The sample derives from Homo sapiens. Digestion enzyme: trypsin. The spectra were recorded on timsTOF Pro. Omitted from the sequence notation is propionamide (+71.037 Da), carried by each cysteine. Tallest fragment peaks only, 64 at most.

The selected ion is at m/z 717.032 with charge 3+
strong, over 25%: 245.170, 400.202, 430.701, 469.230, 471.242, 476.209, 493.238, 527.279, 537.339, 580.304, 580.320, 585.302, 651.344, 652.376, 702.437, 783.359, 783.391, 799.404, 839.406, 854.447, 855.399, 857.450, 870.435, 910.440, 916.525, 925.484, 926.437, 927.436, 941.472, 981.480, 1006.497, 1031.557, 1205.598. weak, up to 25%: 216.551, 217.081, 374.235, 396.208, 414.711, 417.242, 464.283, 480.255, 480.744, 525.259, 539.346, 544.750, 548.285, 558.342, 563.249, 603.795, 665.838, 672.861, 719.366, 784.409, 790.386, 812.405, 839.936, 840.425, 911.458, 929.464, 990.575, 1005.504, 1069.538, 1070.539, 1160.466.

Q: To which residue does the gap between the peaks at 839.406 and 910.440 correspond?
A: Gap: 71.034 | Match: alanine (A) | Residue mass: 71.037

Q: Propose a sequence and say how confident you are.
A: LPNLVDM(+15.99)AAQVAAGMAYIER
Match probability: 99%

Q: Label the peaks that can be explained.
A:
417.242	y3
580.304	y4
651.344	y5
839.406	y7
910.440	y8
981.480	y9
537.339	b5
652.376	b6
799.404	b7
870.435	b8
941.472	b9
1069.538	b10
1070.539	b10 isotope